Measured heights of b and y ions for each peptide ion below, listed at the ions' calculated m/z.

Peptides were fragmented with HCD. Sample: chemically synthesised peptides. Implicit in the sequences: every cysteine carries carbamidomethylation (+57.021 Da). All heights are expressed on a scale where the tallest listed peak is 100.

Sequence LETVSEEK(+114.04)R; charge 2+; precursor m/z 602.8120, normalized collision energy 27
{175.119, 6.0%} [y1];{243.134, 48.0%} [b2]
{344.182, 26.0%} [b3];{381.691, 4.0%} [y5++]
{417.257, 8.0%} [y2];{431.225, 2.0%} [y6++]
{443.250, 3.0%} [b4];{481.749, 24.0%} [y7++]
{546.299, 13.0%} [y3];{675.342, 16.0%} [y4]
{762.374, 100.0%} [y5];{861.442, 30.0%} [y6]
{962.490, 73.0%} [y7];{1091.533, 8.0%} [y8]

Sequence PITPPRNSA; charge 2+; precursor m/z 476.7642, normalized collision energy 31
{211.144, 37.0%} [b2];{312.192, 15.0%} [b3]
{321.172, 10.0%} [y6++];{371.696, 2.0%} [y7++]
{447.231, 4.0%} [y4];{544.284, 16.0%} [y5]
{641.337, 83.0%} [y6];{742.384, 100.0%} [y7]
{855.468, 20.0%} [y8]

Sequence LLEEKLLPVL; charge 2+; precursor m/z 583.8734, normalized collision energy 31
{132.102, 43.0%} [y1];{227.175, 75.0%} [b2]
{231.170, 12.0%} [y2];{328.223, 80.0%} [y3]
{356.218, 14.0%} [b3];{406.268, 9.0%} [y7++]
{441.307, 14.0%} [y4];{468.792, 22.0%} [b8++]
{485.261, 15.0%} [b4];{613.356, 91.0%} [b5]
{682.486, 8.0%} [y6];{726.440, 74.0%} [b6]
{811.529, 32.0%} [y7];{839.524, 100.0%} [b7]
{940.571, 81.0%} [y8];{1035.645, 35.0%} [b9]
{1053.655, 14.0%} [y9]

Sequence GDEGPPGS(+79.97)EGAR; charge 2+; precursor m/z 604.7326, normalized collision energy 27
{173.056, 15.0%} [b2];{175.119, 2.0%} [y1]
{302.098, 7.0%} [b3];{303.178, 5.0%} [y3]
{359.120, 9.0%} [b4];{425.676, 100.0%} [y8++]
{432.220, 3.0%} [y4];{454.187, 36.0%} [y9++]
{456.173, 6.0%} [b5];{518.708, 8.0%} [y10++]
{553.225, 3.0%} [b6];{576.222, 1.0%} [y11++]
{599.219, 3.0%} [y5];{753.293, 36.0%} [y7]
{850.345, 28.0%} [y8];{907.367, 18.0%} [y9]

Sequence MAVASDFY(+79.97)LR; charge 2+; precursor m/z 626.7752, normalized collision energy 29
{175.119, 6.0%} [y1];{203.085, 65.0%} [b2]
{288.203, 1.0%} [y2];{302.153, 35.0%} [b3]
{373.190, 5.0%} [b4];{440.684, 3.0%} [y6++]
{476.202, 4.0%} [y7++];{525.736, 4.0%} [y8++]
{531.233, 7.0%} [y3];{678.301, 24.0%} [y4]
{793.328, 25.0%} [y5];{880.360, 85.0%} [y6]
{951.397, 100.0%} [y7];{1050.466, 34.0%} [y8]
{1121.503, 14.0%} [y9]

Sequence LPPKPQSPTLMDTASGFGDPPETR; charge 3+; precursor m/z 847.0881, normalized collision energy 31
{175.119, 3.0%} [y1];{211.144, 6.0%} [b2]
{276.167, 7.0%} [y2];{300.161, 5.0%} [y5++]
{473.771, 2.0%} [b9++];{502.262, 4.0%} [y4]
{530.313, 1.0%} [b10++];{599.315, 100.0%} [y5]
{653.347, 1.0%} [b12++];{714.342, 2.0%} [y6]
{748.435, 1.0%} [b7];{771.363, 4.0%} [y7]
{918.432, 2.0%} [y8];{946.536, 3.0%} [b9]
{975.453, 5.0%} [y9];{1059.620, 2.0%} [b10]
{1062.485, 7.0%} [y10];{1133.522, 3.0%} [y11]
{1190.660, 1.0%} [b11];{1234.570, 1.0%} [y12]
{1305.687, 1.0%} [b12];{1349.597, 1.0%} [y13]